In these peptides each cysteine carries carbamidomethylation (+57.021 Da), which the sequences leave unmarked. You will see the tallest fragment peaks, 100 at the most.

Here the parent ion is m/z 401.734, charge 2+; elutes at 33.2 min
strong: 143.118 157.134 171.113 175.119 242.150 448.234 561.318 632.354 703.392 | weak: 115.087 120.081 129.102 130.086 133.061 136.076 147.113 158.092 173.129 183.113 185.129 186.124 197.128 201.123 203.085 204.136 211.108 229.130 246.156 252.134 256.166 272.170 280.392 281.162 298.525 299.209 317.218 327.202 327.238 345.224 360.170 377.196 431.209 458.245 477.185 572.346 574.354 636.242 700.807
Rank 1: VAAIAMAR
Posterior probability: 0.99
PTMs: none
Monoisotopic mass: 801.4531 Da
Matched intensity: 90%
Cleavages seen: 7 of 7
Precursor neutral mass: 801.453 Da
Stretches of unproven order: none
Matched peaks: a2+ = 143.118, AI-CO internal = 157.134, y1-NH3+ = 158.092, b2+ = 171.113, y1+ = 175.119, AI internal = 185.129, AM internal = 203.085, y2-NH3+ = 229.130, b3+ = 242.150, y2+ = 246.156, AAI internal = 256.166, y5++ = 281.162, AAIA internal = 327.202, y3-NH3+ = 360.170, y3+ = 377.196, y4-NH3+ = 431.209, y4+ = 448.234, y5+ = 561.318, y6+ = 632.354, y7+ = 703.392

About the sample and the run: Origin (species): Homo sapiens. Acquired with HCD fragmentation.